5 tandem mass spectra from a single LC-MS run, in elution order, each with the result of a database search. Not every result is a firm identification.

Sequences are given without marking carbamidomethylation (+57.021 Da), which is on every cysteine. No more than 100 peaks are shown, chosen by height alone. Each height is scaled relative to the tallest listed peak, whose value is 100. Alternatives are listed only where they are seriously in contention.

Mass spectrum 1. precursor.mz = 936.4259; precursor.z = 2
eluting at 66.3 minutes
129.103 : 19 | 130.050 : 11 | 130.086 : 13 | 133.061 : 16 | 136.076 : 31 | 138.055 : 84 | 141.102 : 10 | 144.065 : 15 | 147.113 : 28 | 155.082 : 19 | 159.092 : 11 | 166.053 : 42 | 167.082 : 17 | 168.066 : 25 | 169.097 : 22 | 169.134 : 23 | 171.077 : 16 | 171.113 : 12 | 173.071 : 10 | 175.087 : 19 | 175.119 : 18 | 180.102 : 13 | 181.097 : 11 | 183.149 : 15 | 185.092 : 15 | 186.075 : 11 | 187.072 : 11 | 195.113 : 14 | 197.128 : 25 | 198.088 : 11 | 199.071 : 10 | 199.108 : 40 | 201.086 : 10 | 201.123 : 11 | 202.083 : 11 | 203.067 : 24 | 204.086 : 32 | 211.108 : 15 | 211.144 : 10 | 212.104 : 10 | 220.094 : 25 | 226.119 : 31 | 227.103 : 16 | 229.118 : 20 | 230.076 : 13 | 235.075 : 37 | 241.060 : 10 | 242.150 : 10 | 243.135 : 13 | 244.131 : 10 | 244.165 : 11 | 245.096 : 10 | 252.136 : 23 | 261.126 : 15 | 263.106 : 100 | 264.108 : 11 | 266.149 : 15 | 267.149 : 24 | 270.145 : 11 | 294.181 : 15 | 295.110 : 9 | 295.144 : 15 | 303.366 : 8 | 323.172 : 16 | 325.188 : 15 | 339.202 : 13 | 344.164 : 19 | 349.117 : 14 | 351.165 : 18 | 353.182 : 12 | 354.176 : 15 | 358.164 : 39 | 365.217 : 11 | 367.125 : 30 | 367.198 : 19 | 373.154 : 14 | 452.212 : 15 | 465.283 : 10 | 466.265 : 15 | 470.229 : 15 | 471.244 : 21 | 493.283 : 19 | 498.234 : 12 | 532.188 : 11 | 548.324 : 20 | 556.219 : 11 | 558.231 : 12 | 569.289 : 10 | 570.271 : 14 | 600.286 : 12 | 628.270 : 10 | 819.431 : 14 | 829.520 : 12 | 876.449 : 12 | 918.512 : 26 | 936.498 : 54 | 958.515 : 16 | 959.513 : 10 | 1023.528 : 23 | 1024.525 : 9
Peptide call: (ac)-SSDAEM(ox)AVFGEAAPYLR - 50%
Assignments:
175.119  y1
548.324  y4
819.431  y7
876.449  y8
1023.528  y9
130.050  b1
532.188  b5
199.071  b2-18
136.076  Y immonium
1024.525  y9 iso1

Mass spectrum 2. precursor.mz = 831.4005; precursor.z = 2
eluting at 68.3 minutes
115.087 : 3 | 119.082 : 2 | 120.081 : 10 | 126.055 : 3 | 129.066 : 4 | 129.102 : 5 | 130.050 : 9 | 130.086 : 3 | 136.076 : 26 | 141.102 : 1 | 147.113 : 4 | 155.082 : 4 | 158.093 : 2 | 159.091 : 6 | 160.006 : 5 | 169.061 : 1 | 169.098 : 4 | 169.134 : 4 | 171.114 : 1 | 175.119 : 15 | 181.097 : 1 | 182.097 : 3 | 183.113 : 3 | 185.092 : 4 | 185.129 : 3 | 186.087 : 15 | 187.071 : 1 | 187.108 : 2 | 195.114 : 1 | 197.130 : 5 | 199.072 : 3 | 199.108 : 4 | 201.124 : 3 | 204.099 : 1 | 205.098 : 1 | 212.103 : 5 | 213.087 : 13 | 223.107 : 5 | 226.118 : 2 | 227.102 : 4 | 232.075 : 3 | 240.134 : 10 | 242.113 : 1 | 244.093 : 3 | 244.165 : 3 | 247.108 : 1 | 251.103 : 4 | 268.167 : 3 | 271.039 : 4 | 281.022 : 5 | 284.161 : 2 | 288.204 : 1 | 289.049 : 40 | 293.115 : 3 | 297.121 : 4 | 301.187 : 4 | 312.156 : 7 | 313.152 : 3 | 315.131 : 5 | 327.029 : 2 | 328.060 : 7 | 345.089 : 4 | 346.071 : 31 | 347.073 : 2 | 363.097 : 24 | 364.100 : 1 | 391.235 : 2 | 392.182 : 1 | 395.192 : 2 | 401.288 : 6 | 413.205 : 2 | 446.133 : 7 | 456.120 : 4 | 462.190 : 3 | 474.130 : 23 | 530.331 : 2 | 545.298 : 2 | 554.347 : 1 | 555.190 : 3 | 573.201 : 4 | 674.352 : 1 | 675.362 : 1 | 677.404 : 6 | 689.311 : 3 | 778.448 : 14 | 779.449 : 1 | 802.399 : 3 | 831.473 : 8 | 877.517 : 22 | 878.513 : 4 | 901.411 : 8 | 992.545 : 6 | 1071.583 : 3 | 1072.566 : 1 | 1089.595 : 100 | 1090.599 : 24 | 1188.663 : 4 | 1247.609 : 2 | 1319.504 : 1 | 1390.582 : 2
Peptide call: unassigned

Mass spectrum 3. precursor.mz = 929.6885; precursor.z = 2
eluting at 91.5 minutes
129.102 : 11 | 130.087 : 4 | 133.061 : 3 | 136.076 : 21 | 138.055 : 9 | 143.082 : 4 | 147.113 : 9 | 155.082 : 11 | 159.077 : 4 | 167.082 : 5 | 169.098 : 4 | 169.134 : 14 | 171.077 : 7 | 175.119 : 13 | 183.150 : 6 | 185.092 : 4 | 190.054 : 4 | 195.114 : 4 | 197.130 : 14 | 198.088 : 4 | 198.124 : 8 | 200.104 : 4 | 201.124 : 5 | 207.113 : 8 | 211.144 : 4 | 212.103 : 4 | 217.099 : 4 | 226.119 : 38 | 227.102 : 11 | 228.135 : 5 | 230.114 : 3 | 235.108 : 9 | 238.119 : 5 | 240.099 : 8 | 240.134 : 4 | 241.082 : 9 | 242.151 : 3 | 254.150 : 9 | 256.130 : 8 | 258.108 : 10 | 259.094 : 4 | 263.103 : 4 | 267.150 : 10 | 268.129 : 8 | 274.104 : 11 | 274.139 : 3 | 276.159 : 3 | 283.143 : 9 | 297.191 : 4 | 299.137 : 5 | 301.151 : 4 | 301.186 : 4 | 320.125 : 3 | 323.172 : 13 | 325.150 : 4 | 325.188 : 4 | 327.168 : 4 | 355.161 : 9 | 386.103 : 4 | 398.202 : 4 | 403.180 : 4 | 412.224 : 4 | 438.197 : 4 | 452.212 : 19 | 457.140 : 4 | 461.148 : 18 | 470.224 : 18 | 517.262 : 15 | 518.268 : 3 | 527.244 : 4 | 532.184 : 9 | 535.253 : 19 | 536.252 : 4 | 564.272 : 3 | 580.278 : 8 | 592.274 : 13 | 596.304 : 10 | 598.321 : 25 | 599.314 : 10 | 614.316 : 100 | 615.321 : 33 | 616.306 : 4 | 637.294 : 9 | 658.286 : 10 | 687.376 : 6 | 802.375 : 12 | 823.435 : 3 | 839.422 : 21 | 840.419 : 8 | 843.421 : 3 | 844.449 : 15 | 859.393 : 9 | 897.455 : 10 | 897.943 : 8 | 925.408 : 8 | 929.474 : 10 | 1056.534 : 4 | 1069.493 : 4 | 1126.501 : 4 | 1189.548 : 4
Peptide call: none found

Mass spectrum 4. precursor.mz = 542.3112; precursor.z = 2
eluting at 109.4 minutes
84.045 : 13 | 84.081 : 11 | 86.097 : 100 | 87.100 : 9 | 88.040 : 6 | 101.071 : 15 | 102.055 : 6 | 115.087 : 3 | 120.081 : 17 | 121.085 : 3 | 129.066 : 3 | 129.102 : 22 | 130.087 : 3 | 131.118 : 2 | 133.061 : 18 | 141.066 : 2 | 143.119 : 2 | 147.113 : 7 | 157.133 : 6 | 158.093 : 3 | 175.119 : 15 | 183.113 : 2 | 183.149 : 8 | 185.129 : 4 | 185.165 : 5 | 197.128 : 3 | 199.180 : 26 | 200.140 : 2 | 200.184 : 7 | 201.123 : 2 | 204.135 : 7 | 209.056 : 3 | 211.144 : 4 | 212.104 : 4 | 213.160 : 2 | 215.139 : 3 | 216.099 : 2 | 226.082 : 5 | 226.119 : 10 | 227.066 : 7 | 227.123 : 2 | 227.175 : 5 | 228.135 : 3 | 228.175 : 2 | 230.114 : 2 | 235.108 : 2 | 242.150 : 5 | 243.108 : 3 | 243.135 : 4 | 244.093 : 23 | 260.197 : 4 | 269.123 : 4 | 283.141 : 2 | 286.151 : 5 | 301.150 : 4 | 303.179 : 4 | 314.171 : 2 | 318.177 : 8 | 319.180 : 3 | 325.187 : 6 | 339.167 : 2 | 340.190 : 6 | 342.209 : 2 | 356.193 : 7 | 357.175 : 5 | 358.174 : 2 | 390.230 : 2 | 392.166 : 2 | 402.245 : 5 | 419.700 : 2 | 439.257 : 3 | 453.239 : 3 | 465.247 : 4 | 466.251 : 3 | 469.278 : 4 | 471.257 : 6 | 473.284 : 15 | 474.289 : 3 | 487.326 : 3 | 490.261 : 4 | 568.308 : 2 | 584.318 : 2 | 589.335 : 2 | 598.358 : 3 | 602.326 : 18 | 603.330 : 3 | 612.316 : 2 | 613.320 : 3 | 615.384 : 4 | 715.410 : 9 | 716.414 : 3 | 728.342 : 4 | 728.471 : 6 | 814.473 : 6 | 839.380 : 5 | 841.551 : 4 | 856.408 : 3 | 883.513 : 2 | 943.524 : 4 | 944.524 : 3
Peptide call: SAPLEIGLQR - 45% or SAPLIEGLQR - 15%
Two adjacent residues could be the other way round.
Assignments under the best match:
175.119  y1
303.179  y2
473.284  y4
715.410  y6
158.093  y1-17
286.151  y2-17
141.066  b2-18
228.135  a3
84.045  E-18 immonium
86.097  L/I immonium
101.071  Q immonium
102.055  E immonium
87.100  L/I immonium iso1
474.289  y4 iso1
716.414  y6 iso1
Likely interfering peptide: LAGTQPLEVLEAVQR, charge 3, m/z 541.97; its peaks: b2 185.129, b3 242.150, y3 402.245, b5 471.257, b6 568.308, y5 602.326, y7 814.473, y8 943.524

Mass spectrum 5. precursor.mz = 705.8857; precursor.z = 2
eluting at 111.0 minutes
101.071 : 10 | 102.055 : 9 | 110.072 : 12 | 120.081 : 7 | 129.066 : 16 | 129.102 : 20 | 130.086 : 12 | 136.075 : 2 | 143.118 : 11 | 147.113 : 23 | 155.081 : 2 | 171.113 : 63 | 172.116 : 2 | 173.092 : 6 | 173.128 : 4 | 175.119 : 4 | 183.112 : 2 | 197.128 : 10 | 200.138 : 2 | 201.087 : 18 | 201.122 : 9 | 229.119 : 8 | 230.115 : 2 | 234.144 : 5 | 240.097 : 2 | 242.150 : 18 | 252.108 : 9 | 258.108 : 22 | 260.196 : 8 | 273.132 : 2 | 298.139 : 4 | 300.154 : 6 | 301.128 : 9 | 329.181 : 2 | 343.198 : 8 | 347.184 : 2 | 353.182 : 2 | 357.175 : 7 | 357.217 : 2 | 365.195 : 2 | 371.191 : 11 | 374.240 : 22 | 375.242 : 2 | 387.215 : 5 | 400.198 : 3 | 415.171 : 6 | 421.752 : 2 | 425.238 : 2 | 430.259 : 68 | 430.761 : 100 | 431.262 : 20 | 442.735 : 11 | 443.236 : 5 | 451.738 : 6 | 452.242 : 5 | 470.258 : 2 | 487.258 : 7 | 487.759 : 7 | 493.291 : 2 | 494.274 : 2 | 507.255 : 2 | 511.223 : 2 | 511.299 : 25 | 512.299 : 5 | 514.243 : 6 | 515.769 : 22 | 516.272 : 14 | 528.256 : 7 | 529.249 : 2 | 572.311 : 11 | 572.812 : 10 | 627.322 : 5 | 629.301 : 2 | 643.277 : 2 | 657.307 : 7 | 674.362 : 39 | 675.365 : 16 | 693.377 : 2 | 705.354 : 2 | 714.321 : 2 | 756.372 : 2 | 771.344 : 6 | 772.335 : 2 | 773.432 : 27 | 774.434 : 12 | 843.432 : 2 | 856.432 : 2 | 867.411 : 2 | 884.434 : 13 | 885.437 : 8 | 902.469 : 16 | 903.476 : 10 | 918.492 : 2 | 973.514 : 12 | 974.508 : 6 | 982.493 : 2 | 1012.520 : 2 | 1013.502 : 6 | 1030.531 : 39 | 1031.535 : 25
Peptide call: unidentified

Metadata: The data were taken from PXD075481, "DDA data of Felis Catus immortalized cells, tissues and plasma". Source organism: Felis catus. Sample details: material: brain tissue; health: healthy. Proteins were digested with trypsin. The fragmentation method was HCD, and the measurements were made on Q Exactive HF.